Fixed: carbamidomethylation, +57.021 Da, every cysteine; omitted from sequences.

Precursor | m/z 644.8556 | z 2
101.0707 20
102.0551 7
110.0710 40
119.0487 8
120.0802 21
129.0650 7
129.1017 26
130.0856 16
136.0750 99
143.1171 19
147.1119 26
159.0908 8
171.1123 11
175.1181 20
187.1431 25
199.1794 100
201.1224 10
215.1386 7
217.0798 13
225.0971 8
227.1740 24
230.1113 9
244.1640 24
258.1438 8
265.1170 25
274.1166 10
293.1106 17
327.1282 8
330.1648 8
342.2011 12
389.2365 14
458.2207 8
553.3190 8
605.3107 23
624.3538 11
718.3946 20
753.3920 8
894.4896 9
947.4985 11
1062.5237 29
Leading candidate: LLDTQISELEK
ID confidence: secure
Lower-ranked matches: none
Chemical formula: C56H97N13O21
Monoisotopic mass: 1287.6922 Da
Bonds covered: 6 of 10
Interpreted peaks: a2 at 199.1794, y9 at 1062.5237, y1-H2O at 129.1017, y1 at 147.1119, b2 at 227.1740, y5 at 605.3107, y6 at 718.3946, Q immonium at 101.0707, y1-NH3 at 130.0856, y3 at 389.2365, b3 at 342.2011, y8 at 947.4985, y2-H2O at 258.1438, int LDT at 330.1648, int LDTQ at 458.2207, E immonium at 102.0551

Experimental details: Enzyme used for proteolysis: trypsin. Fragmentation by HCD; spectra measured on Q Exactive.